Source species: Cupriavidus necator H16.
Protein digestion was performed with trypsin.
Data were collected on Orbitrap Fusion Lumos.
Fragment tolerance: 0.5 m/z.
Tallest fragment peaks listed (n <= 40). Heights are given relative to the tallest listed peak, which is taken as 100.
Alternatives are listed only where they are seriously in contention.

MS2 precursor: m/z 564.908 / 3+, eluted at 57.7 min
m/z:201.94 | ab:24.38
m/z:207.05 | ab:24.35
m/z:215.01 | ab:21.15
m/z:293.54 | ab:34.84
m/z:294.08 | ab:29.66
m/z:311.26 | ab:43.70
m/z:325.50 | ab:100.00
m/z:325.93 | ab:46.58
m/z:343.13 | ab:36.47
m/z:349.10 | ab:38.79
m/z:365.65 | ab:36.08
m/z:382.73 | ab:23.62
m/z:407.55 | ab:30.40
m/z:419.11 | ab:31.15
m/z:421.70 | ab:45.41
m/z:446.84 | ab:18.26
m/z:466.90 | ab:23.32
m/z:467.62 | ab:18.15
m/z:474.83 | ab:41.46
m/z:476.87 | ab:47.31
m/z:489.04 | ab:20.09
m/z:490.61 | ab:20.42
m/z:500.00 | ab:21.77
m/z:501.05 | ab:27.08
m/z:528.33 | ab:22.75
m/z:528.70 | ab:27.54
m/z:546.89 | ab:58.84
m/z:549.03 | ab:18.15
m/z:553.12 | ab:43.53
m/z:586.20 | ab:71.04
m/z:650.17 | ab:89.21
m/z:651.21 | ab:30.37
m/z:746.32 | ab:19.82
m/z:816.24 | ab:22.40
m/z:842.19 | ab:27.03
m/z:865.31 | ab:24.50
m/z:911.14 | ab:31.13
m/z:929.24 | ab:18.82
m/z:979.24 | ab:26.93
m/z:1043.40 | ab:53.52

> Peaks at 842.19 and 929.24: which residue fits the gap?
The match is serine (S): gap 87.05, residue mass 87.03.

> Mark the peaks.
349.10: y3 +SSR; 553.12: y5 +GM[+15.9949]; 650.17: y6 +P; 382.73: y7^2+ +N; 490.61: y9^2+ +ES; 419.11: b3 +M[+15.9949]DR; 842.19: b6 +FFE; 421.70: b6^2+; 929.24: b7 +S; 1043.40: b8 +N; 651.21: y6 M+1

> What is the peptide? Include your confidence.
M[+15.9949]DRFFESNPGM[+15.9949]SSR
Est. probability: 99%

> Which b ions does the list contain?
b3, b6, b7 and b8.